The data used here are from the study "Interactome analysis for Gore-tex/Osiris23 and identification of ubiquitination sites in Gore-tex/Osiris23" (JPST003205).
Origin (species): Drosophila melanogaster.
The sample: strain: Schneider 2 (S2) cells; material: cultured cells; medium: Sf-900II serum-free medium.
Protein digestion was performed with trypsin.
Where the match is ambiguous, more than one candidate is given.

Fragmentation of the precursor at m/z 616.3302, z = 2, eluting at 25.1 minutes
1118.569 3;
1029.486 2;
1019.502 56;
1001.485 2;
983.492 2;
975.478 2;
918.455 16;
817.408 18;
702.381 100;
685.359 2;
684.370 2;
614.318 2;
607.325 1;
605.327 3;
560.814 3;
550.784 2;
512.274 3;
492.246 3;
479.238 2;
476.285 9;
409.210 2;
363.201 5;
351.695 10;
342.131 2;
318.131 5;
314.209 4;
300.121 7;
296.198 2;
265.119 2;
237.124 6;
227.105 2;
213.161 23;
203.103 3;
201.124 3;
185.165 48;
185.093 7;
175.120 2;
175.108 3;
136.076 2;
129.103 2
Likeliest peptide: LVTTDPEISTR
Conf.: 0.99
Mods: none
Bonds covered: 9 of 10
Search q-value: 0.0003
From protein: Nuclear migration protein nudC (nudC, Q9VVA6)
Residues: 258-268
Measured neutral mass: 1230.646 Da
Order taken from the database: S9-T10
Ions assigned:
1118.569 3 (y10);
1029.486 2 (none);
1019.502 56 (y9);
1001.485 2 (y9-H2O);
983.492 2 (none);
975.478 2 (none);
918.455 16 (y8);
817.408 18 (y7);
702.381 100 (y6);
685.359 2 (y6-NH3);
684.370 2 (y6-H2O);
614.318 2 (none);
607.325 1 (parent-H2O²⁺);
605.327 3 (y5);
560.814 3 (none);
550.784 2 (y10-H2O²⁺);
512.274 3 (b5-H2O);
492.246 3 (none);
479.238 2 (none);
476.285 9 (y4);
409.210 2 (y7²⁺);
363.201 5 (y3);
351.695 10 (y6²⁺);
342.131 2 (int(DPE));
318.131 5 (int(TTD));
314.209 4 (b3);
300.121 7 (int(TTD-H2O));
296.198 2 (b3-H2O);
265.119 2 (none);
237.124 6 (none);
227.105 2 (int(PE));
213.161 23 (b2);
203.103 3 (int(TT));
201.124 3 (int(VT));
185.165 48 (a2);
185.093 7 (int(TT-H2O));
175.120 2 (y1);
175.108 3 (int(TT-CO));
136.076 2 (none);
129.103 2 (none)